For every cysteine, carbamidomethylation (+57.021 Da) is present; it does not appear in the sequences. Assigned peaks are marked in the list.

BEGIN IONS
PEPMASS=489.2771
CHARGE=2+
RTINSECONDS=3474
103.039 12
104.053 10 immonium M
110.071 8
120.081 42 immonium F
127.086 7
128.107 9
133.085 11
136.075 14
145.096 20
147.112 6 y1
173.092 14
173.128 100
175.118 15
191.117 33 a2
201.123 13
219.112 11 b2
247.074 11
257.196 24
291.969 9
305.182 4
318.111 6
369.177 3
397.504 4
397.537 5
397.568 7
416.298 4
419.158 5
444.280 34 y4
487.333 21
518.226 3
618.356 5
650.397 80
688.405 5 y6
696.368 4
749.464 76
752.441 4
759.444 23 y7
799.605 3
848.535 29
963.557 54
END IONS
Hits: {"AFAMIPSLK": 0.99}
Neutral mass: 976.540 Da
Probable co-eluting peptide: TVTAMDVVYALKR [z=3] - 175.118 y1, 201.123 b2, 416.298 y3, 487.333 y4, 650.397 y5, 749.464 y6, 848.535 y7, 963.557 y8

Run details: The analysed material came from Schistosoma mansoni. Sample conditions: material: esophageal fragment of adult worm; time: adult, 45 days after mouse infection. Protein cleavage by trypsin. Instrument = Q Exactive HF.